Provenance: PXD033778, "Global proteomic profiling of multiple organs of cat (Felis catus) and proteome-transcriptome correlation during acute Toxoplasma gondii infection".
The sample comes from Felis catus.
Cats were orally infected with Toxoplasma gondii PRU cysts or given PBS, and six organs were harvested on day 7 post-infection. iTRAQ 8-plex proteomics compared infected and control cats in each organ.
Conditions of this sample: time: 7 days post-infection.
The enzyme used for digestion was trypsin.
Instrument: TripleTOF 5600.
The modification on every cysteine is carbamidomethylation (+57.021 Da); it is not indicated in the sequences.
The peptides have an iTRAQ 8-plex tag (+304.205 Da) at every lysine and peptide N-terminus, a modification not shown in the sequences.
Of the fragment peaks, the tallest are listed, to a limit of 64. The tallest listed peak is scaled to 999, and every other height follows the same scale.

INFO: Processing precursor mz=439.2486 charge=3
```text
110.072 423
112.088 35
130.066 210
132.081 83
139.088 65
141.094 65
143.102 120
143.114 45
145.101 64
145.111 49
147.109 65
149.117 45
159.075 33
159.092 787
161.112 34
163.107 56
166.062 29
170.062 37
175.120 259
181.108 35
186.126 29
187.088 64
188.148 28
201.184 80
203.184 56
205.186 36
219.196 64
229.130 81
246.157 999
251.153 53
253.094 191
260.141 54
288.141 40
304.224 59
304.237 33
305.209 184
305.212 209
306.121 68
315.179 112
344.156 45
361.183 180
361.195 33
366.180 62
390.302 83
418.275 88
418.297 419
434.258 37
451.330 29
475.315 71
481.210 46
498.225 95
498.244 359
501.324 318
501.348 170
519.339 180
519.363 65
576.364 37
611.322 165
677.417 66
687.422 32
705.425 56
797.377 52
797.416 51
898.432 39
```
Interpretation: ITWIHDAR (confidence 0.99)
Share of listed intensity explained: 61%; Bonds covered: 7 of 7; Protein's organism: Felis catus; Precursor neutral mass: 1314.724 Da
Assignments:
175.12	y1
246.16	y2
361.18	y3
498.24	y4
611.32	y5
797.42	y6
418.30	b1
519.34	b2
705.43	b3
229.13	y2-NH3
344.16	y3-NH3
481.21	y4-NH3
687.42	b3-H2O
390.30	a1
251.15	int. IH
253.09	int. HD
366.18	int. IHD
110.07	immonium H
112.09	immonium R-NH3
159.09	immonium W
305.21	tag ion